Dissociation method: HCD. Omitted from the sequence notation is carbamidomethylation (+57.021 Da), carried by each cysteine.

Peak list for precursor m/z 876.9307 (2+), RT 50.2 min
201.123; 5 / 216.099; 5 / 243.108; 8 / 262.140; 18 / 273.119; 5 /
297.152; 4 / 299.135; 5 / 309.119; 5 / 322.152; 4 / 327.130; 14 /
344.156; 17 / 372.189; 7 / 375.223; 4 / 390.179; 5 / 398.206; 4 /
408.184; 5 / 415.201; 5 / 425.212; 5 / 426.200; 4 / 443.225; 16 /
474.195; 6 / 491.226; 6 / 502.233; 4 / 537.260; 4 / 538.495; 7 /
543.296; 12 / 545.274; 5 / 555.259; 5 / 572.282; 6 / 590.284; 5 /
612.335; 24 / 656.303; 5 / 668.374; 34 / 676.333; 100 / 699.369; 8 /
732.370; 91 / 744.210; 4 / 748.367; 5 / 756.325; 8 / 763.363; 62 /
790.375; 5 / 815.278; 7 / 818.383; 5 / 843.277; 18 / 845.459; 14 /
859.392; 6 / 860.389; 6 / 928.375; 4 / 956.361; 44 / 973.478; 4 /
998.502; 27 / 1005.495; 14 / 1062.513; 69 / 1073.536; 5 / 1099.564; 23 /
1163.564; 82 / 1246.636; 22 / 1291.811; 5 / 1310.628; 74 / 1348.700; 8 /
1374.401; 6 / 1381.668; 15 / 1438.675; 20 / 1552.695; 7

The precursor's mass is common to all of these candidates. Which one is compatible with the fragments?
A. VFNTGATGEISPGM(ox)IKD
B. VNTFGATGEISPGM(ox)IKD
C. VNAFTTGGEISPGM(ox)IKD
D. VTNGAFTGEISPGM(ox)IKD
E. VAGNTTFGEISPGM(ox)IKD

(D)

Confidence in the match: 99%
Explained peaks: [(201.123, "b2+"), (216.099, "internal-TN"), (243.108, "internal-NGA"), (262.140, "y2+"), (273.119, "internal-TNG"), (297.152, "b3-H2O+"), (344.156, "internal-TNGA"), (372.189, "b4+"), (375.223, "y3+"), (390.179, "internal-NGAF"), (415.201, "internal-PGM(ox)I"), (425.212, "b5-H2O+"), (426.200, "b5-NH3+"), (443.225, "b5+"), (543.296, "internal-PGM(ox)IK"), (572.282, "b6-H2O+"), (590.284, "b6+"), (612.335, "y6-CH4SO+"), (676.333, "y6+"), (699.369, "y7-CH4SO+"), (748.367, "b8+"), (763.363, "y7+"), (818.383, "y16-H2O++"), (859.392, "b9-H2O+"), (860.389, "b9-NH3+"), (973.478, "b10-NH3+"), (1005.495, "y9+"), (1062.513, "y10+"), (1099.564, "y11-CH4SO+"), (1163.564, "y11+"), (1246.636, "y12-CH4SO+"), (1310.628, "y12+"), (1381.668, "y13+"), (1438.675, "y14+")]